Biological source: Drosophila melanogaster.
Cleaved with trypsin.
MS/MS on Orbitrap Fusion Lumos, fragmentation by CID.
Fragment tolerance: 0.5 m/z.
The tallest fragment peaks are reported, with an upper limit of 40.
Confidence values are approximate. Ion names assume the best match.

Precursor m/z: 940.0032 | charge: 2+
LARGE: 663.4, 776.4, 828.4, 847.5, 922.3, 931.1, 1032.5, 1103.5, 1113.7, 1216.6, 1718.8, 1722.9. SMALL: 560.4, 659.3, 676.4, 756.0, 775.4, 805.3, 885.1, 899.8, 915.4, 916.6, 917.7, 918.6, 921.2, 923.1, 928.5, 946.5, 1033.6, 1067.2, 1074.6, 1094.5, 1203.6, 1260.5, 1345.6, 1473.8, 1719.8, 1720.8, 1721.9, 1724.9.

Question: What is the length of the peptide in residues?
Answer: 13 residues in total.

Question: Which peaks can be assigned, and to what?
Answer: y5-NH3 = 659.3, b3 = 663.4, y5 = 676.4, b4 = 776.4, y6 = 805.3, b5 = 847.5, y7-H2O = 915.4, b6-H2O = 928.5, p-H2O++ = 931.1, b6 = 946.5, y8 = 1032.5, y8 isotope = 1033.6, b7 = 1074.6, y9 = 1103.5, b8 = 1203.6, y10 = 1216.6, y11 = 1345.6, y12 = 1473.8

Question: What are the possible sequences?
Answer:
- [TMTpro]-TQEIAVQEQEIMR [very strong, 99%]

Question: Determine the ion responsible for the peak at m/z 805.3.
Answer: m/z 805.3 = y6; the last 6 residues (EQEIMR), charge 1+.

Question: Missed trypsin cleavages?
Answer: No missed cleavages.